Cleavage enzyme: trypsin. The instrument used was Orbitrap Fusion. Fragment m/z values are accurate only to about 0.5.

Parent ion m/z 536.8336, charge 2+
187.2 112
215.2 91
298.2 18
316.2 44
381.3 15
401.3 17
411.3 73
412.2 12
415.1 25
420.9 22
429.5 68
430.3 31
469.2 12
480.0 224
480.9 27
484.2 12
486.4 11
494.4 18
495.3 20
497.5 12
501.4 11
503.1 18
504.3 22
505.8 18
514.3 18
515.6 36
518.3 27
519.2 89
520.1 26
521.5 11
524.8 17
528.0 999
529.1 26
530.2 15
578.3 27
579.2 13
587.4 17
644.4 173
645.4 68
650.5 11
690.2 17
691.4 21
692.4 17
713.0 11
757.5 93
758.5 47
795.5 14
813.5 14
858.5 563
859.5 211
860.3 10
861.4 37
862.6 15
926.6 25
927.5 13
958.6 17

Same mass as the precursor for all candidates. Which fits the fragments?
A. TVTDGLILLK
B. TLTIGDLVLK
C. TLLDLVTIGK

B: TLTIGDLVLK. In terms of matched b and y ions, the counts are 4 for A, 10 for B and 5 for C.

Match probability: 0.99
Peak assignments: 187.2 -> a2, 215.2 -> b2, 316.2 -> b3, 411.3 -> b4-H2O, 412.2 -> b4-H2O isotope, 420.9 -> y8-H2O++, 528.0 -> parent-H2O++, 644.4 -> y6, 645.4 -> y6 isotope, 757.5 -> y7, 758.5 -> y7 isotope, 858.5 -> y8, 859.5 -> y8 isotope, 926.6 -> b9, 927.5 -> b9 isotope